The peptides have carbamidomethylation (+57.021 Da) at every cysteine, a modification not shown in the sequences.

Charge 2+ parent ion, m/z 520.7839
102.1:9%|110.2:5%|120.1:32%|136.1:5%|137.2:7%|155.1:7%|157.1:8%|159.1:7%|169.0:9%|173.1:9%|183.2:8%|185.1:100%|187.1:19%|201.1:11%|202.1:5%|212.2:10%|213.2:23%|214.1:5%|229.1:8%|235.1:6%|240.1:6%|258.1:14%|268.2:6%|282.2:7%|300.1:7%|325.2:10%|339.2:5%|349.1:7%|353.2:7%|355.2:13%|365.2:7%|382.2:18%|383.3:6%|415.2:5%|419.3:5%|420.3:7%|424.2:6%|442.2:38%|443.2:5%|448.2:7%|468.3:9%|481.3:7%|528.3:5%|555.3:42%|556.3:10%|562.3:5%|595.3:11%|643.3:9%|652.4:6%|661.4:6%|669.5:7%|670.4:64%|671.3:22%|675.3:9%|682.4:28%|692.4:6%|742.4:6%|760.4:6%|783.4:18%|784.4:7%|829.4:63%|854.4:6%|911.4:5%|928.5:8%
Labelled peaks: 185.1 -> y1; 670.4 -> y6; 555.3 -> y5; 442.2 -> y4; 671.3 -> y6 13C; 187.1 -> b2; 783.4 -> y7; 258.1 -> b3; 355.2 -> y3; 556.3 -> y5 13C; 102.1 -> a1; 468.3 -> b5-H2O; 169.0 -> b2-H2O; 353.2 -> b4-H2O; 784.4 -> y7 13C; 159.1 -> a2; 652.4 -> y6-H2O; 424.2 -> y4-H2O; 854.4 -> y8; 240.1 -> b3-H2O; 911.4 -> y9; 443.2 -> y4 13C
Shortlist:
1. EGALDLSGLR(+10), very high
Modified residues: a heavy SILAC label on R10 | Molecular formula: C37[13C]6H75N9[15N]4O16 | Theoretical neutral mass: 1039.5537 Da | Matched intensity: 50% | Organism: Homo sapiens | Order taken from the database: G8-L9

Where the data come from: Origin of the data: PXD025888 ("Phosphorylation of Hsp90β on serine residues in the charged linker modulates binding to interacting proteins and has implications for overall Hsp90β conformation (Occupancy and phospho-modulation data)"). The material is from Homo sapiens. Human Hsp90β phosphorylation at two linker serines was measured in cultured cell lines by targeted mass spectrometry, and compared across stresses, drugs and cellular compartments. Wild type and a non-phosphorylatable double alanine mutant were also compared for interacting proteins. Note that the instrument was Orbitrap Fusion. The fragment scans are low resolution (about ±0.5 m/z).